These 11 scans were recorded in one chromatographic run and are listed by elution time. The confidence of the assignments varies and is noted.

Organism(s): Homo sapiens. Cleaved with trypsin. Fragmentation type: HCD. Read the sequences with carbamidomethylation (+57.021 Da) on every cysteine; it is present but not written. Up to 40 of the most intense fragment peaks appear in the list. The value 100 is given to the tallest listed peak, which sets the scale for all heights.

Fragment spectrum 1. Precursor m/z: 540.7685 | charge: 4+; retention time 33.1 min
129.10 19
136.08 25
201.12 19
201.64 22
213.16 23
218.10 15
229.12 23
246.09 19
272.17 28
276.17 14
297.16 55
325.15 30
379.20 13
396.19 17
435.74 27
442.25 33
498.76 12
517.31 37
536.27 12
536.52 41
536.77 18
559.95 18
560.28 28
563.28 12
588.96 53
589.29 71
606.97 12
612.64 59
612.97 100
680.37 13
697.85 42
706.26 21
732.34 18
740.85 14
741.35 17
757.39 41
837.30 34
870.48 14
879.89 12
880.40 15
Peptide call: [Gln->pyro-Glu]-QGGVASGMKHVETNTYDVKR
Reliability: 90%
Share of listed intensity explained: 64%; Observed mass: 2159.045 Da
Peaks accounted for:
201.64  y3^2+
517.31  y4
680.37  y5
498.76  y8^2+
563.28  y9^2+
559.95  y14^3+
588.96  y15^3+
612.64  y16^3+
325.15  b4
396.19  b5
740.85  b15^2+
879.89  b17^2+
732.34  b15-17^2+
297.16  a4
536.27  p-18^4+
536.52  p-17^4+
136.08  immonium Y
536.77  p-17^4+ iso1
560.28  y14^3+ iso1
589.29  y15^3+ iso1
612.97  y16^3+ iso1
741.35  b15^2+ iso1
880.40  b17^2+ iso1

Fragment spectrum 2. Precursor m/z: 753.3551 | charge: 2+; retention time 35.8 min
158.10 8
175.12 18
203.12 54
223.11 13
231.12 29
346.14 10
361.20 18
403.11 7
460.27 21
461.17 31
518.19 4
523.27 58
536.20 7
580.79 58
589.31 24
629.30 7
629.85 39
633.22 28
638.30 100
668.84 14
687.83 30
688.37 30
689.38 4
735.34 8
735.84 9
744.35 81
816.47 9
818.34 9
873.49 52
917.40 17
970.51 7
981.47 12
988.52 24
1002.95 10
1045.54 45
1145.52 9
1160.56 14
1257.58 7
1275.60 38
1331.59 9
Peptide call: MVDDGN[Deamidated]GKVEVWR
Reliability: 99%
Share of listed intensity explained: 87%; Observed mass: 1504.696 Da
Peaks accounted for:
175.12  y1
361.20  y2
460.27  y3
589.31  y4
688.37  y5
816.47  y6
873.49  y7
988.52  y8
1045.54  y9
523.27  y9^2+
1160.56  y10
580.79  y10^2+
1275.60  y11
638.30  y11^2+
687.83  y12^2+
231.12  b2
346.14  b3
461.17  b4
518.19  b5
633.22  b6
818.34  b8
917.40  b9
1145.52  b11
1331.59  b12
970.51  y8-18
1257.58  y11-18
629.30  y11-18^2+
203.12  a2
744.35  p-18^2+
403.11  internal DDGN[Deamidated]

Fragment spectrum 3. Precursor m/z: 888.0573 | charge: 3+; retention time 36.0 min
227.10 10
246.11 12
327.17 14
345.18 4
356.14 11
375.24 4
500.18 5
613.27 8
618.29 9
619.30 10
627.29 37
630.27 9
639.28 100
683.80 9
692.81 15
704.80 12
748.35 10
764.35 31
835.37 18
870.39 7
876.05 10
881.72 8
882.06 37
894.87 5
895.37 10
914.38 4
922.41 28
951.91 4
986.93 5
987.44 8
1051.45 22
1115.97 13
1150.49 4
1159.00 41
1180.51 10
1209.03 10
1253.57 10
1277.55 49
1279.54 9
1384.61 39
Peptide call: SGTVSQEALHQDMPEESSEEDSLR with an M+1 precursor
Reliability: 90%
Share of listed intensity explained: 86%; Observed mass: 2661.150 Da (M+1 peak)
Peaks accounted for:
375.24  y3
619.30  y5
748.35  y6
835.37  y7
922.41  y8
1051.45  y9
1180.51  y10
1277.55  y11
639.28  y11^2+
704.80  y12^2+
894.87  y15^2+
986.93  y17^2+
1159.00  y20^2+
246.11  b3
345.18  b4
1253.57  b12
627.29  b12^2+
1384.61  b13
692.81  b13^2+
870.39  b16^2+
630.27  y11-18^2+
1150.49  y20-17^2+
327.17  b4-18
618.29  b12-18^2+
683.80  b13-18^2+
881.72  p-18^3+
882.06  p-17^3+
227.10  internal PE
356.14  internal PEE
895.37  y15^2+ iso1
987.44  y17^2+ iso1

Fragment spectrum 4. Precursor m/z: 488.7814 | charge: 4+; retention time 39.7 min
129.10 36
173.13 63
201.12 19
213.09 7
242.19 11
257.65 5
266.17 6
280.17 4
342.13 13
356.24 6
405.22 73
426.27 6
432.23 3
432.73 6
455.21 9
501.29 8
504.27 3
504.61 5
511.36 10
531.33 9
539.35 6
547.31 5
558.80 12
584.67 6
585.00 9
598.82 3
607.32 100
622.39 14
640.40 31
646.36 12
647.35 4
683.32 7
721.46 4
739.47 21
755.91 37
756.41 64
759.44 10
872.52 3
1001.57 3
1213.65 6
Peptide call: SIIKPTVPDEIIDQKQK
Reliability: 99%
Share of listed intensity explained: 94%; Observed mass: 1951.096 Da
Peaks accounted for:
531.33  y4
266.17  y4^2+
646.36  y5
759.44  y6
872.52  y7
1001.57  y8
501.29  y8^2+
558.80  y9^2+
1213.65  y10
607.32  y10^2+
405.22  y10^3+
755.91  y13^2+
504.27  y13^3+
584.67  y15^3+
201.12  b2
539.35  b5
640.40  b6
739.47  b7
129.10  y1-18
257.65  y4-17^2+
622.39  b6-18
721.46  b7-18
173.13  a2
511.36  a5
213.09  internal PD
242.19  internal IK
342.13  internal PDE
426.27  internal KPTV
455.21  internal PDEI
683.32  internal PDEIID
585.00  y15^3+ iso1
756.41  y13^2+ iso1

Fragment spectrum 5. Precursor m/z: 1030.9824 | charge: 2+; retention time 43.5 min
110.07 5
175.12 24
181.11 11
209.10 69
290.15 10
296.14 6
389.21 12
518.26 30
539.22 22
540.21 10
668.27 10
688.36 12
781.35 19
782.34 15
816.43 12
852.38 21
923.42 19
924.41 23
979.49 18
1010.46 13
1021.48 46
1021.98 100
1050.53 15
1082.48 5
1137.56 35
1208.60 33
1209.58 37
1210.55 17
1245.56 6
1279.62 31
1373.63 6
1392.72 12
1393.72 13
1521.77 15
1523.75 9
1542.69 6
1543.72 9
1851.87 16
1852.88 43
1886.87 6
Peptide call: HASQDELAASAYQAVEVDR with an M+1 precursor
Reliability: 85%
Could also be: HASQ[Deamidated]DELAASAYQAVEVDR 5%
A deamidated peptide is hard to tell from a heavier isotope of the unmodified one.
Share of listed intensity explained: 82%; Observed mass: 2059.950 Da (M+1 peak)
Peaks accounted for (first sequence):
175.12  y1
290.15  y2
389.21  y3
518.26  y4
688.36  y6
816.43  y7
979.49  y8
1050.53  y9
1137.56  y10
1208.60  y11
1279.62  y12
1392.72  y13
1521.77  y14
1851.87  y17
209.10  b2
296.14  b3
539.22  b5
668.27  b6
781.35  b7
852.38  b8
923.42  b9
1010.46  b10
181.11  a2
1021.48  p-18^2+
1021.98  p-17^2+
110.07  immonium H
1393.72  y13 iso1
1852.88  y17 iso1

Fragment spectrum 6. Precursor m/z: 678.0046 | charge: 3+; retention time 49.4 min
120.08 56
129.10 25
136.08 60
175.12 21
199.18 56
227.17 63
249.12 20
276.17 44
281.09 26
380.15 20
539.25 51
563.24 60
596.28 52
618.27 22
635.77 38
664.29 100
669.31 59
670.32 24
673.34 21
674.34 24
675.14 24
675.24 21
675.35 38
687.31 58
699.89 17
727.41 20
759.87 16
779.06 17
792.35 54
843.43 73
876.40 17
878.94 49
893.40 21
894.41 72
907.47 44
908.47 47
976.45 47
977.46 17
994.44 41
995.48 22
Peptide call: ILANTFITYTTQTDGDTR with an M+1 precursor
Reliability: 90%
Share of listed intensity explained: 43%; Observed mass: 2030.992 Da (M+1 peak)
Peaks accounted for:
175.12  y1
276.17  y2
563.24  y5
664.29  y6
792.35  y7
893.40  y8
994.44  y9
227.17  b2
894.41  y16-17^2+
199.18  a2
249.12  internal TF
120.08  immonium F
136.08  immonium Y

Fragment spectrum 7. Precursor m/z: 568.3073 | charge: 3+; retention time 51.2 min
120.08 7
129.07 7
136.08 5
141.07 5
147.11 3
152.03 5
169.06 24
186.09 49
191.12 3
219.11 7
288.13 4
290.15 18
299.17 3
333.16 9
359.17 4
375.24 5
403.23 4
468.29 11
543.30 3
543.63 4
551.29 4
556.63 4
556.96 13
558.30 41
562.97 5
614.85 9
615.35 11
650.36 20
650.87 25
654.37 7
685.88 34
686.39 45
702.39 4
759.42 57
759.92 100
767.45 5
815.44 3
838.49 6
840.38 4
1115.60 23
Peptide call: GQFAALPGWKQLQMK
Reliability: 90%
Share of listed intensity explained: 82%; Observed mass: 1701.900 Da
Peaks accounted for:
147.11  y1
1115.60  y9
558.30  y9^2+
614.85  y10^2+
650.36  y11^2+
685.88  y12^2+
759.42  y13^2+
186.09  b2
333.16  b3
169.06  b2-17
191.12  internal FA-28
219.11  internal FA
290.15  internal FAA
403.23  internal FAAL
120.08  immonium F
615.35  y10^2+ iso1
650.87  y11^2+ iso1
686.39  y12^2+ iso1
759.92  y13^2+ iso1

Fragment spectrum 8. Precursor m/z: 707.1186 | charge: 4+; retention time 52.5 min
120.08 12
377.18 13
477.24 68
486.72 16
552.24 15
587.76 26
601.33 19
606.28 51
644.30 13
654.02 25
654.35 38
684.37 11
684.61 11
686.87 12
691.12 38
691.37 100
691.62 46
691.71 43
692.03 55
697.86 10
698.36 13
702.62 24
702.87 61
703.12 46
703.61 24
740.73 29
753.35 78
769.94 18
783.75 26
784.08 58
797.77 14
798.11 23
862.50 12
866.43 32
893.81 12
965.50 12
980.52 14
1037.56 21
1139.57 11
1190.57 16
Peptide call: M[Oxidation]GTEPRHFMAIFKGKLVIFEGGTSR
Reliability: 85%
Could also be: MGTEPRHFM[Oxidation]AIFKGKLVIFEGGTSR 5%
The peaks do not settle the modification site.
Share of listed intensity explained: 81%; Observed mass: 2824.445 Da
Peaks accounted for (first sequence):
477.24  y5
606.28  y6
753.35  y7
377.18  y7^2+
866.43  y8
965.50  y9
769.94  y14^2+
797.77  y21^3+
486.72  b8^2+
552.24  b9^2+
587.76  b10^2+
644.30  b11^2+
980.52  b17^2+
654.02  b17^3+
691.71  b18^3+
740.73  b19^3+
783.75  b20^3+
691.12  p-64^4+
702.62  p-18^4+
702.87  p-17^4+
120.08  immonium F
654.35  b17^3+ iso1
691.37  p-64^4+ iso1
691.62  p-64^4+ iso2
703.12  p-17^4+ iso1
784.08  b20^3+ iso1
798.11  y21^3+ iso1

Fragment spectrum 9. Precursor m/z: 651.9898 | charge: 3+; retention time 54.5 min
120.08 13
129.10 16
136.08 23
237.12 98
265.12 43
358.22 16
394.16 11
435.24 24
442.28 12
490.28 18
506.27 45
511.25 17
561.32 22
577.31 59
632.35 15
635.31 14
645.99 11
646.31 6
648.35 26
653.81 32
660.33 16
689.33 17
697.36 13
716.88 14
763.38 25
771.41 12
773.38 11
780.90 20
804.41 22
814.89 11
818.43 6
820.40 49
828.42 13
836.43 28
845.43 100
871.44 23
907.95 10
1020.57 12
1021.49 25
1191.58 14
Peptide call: TYEQLKEELGDAAAIM[Oxidation]R
Reliability: 99%
Share of listed intensity explained: 76%; Observed mass: 1952.948 Da
Peaks accounted for:
435.24  y3
506.27  y4
577.31  y5
648.35  y6
763.38  y7
820.40  y8
660.33  y12^2+
716.88  y13^2+
780.90  y14^2+
845.43  y15^2+
265.12  b2
394.16  b3
635.31  b5
1021.49  b8
511.25  b8^2+
1191.58  b10
653.81  b11^2+
689.33  b12^2+
442.28  y4-64
836.43  y15-18^2+
237.12  a2
645.99  p-18^3+
646.31  p-17^3+
136.08  immonium Y

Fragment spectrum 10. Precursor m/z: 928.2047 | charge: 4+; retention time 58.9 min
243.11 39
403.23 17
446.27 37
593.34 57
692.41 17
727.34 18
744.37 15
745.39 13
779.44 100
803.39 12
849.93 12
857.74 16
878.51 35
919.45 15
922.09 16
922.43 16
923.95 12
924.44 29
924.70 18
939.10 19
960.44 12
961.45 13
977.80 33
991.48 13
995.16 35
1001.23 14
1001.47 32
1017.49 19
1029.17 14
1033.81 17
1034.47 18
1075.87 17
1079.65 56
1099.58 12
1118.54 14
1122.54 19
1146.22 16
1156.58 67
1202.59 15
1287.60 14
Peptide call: NQNQELPEDVNPAKKENYLSEQ[Deamidated]DFVSVFGITR
Reliability: 25%
Could also be: NQNQELPEDVNPAKKEN[Deamidated]YLSEQDFVSVFGITR 25%; NQNQELPEDVN[Deamidated]PAKKENYLSEQDFVSVFGITR 20%; NQNQELPEDVNPAKKENYLSEQDFVSVFGITR with an M+1 precursor 5%
Observed mass: 3708.790 Da
Peaks accounted for (first sequence):
446.27  y4
593.34  y5
692.41  y6
779.44  y7
878.51  y8
995.16  y26^3+
1075.87  y28^3+
1118.54  y29^3+
243.11  b2
727.34  b6
1156.58  b20^2+
977.80  b25^3+
923.95  p-17^4+

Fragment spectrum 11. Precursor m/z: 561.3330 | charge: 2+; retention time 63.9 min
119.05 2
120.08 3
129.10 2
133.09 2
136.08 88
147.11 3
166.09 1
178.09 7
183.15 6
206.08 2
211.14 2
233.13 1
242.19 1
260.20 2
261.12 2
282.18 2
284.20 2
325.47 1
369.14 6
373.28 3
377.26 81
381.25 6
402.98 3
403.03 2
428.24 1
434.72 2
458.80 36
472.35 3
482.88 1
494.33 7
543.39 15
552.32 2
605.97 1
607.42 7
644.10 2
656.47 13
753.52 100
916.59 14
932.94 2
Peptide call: [Acetyl]-YYPIAVLLK
Reliability: 99%
Share of listed intensity explained: 94%; Observed mass: 1120.651 Da
Peaks accounted for:
147.11  y1
260.20  y2
373.28  y3
472.35  y4
543.39  y5
656.47  y6
753.52  y7
377.26  y7^2+
916.59  y8
458.80  y8^2+
206.08  b1
369.14  b2
129.10  y1-18
242.19  y2-18
178.09  a1
183.15  internal PI-28
211.14  internal PI
233.13  internal YP-28
261.12  internal YP
282.18  internal PIA
284.20  internal IAV
381.25  internal PIAV
494.33  internal PIAVL
607.42  internal PIAVLL
136.08  immonium Y